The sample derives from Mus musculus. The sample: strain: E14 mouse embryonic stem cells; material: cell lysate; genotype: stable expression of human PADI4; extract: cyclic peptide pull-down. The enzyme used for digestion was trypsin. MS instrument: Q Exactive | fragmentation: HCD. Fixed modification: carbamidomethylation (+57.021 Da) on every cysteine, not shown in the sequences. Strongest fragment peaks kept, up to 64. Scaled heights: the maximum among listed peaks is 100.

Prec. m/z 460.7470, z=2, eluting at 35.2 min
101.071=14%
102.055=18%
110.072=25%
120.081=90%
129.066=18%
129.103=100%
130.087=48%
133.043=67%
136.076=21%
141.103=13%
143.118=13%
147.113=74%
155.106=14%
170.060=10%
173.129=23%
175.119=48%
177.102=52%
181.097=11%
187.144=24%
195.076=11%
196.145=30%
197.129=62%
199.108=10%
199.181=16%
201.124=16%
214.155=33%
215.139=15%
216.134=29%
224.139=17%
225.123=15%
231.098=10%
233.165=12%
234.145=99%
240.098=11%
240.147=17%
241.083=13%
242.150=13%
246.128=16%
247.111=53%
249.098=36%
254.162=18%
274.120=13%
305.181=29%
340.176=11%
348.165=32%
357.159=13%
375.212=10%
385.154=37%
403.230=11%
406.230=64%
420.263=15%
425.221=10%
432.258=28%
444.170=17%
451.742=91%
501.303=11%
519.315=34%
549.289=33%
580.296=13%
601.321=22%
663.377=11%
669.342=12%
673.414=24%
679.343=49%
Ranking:
1. QLCLTASK | 99%
Modified residues: only the fixed ones
Calculated mass: 919.4797 Da
Mass error: -0.3 ppm
Share of listed intensity explained: 46%
Cleavages seen: 6 of 7
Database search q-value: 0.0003
Neutral mass: 919.479 Da
Residues whose order the peaks leave open: Q1-L2
Assigned peaks: a1 at 101.071, y1-H2O at 129.103, y1-NH3 at 130.087, imm C(cam) at 133.043, y1 at 147.113, a2 at 214.155, y2-H2O at 216.134, b2-H2O at 224.139, b2-NH3 at 225.123, y2 at 234.145, b2 at 242.150, y3 at 305.181, y6++ at 340.176, b3-NH3 at 385.154, y4 at 406.230, p-H2O++ at 451.742, y5-H2O at 501.303, y5 at 519.315, b6-H2O at 669.342, y6 at 679.343